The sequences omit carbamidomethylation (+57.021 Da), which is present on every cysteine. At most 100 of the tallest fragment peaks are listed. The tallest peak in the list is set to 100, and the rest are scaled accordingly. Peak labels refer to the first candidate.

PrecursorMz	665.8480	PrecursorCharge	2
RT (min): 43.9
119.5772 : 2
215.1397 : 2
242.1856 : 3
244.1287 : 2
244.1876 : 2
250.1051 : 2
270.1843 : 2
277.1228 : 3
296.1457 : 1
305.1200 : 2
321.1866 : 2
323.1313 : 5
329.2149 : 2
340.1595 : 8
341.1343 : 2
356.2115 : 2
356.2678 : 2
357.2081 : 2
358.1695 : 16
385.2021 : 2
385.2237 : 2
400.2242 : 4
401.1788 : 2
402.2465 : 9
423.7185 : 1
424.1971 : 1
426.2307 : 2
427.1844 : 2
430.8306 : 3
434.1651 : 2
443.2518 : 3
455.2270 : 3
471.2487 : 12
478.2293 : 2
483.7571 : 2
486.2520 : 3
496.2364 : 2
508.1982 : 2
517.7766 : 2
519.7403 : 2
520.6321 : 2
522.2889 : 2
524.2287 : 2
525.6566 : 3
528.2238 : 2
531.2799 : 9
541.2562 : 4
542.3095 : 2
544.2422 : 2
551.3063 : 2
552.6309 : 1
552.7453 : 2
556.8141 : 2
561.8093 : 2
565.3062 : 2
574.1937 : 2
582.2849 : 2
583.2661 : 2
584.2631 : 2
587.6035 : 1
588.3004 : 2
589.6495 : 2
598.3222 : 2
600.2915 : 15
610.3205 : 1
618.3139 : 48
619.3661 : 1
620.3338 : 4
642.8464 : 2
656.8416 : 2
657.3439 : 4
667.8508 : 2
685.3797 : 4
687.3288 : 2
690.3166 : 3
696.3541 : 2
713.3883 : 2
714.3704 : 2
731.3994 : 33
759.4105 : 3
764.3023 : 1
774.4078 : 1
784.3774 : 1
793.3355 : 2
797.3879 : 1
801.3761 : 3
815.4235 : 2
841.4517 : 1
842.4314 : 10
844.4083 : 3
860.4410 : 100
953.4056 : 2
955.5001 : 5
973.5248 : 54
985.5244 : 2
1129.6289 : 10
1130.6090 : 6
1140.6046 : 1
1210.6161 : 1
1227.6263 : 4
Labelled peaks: 618.3139 -> y5, 731.3994 -> y6, 860.4410 -> y7, 400.2242 -> b4, 471.2487 -> b5, 600.2915 -> b6, 713.3883 -> b7, 714.3704 -> y6-NH3, 842.4314 -> y7-H2O, 582.2849 -> b6-H2O, 583.2661 -> b6-NH3, 696.3541 -> b7-NH3, 685.3797 -> a7, 656.8416 -> parent-H2O^2+, 657.3439 -> parent-NH3^2+, 358.1695 -> int(AQSA), 385.2021 -> int(AELA)
Best candidate: IAQSAELADREK - 85%
Modifications: none
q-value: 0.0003
Source protein: Microtubule actin crosslinking factor 1 (MACF1, A0AAA9T0L5)
Residues: 5408-5419
Protein's organism: Bos taurus
Neutral mass: 1329.681 Da

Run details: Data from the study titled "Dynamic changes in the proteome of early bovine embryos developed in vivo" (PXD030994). Organism: Bos taurus. Protease: trypsin. Mass spectrometer: timsTOF Pro.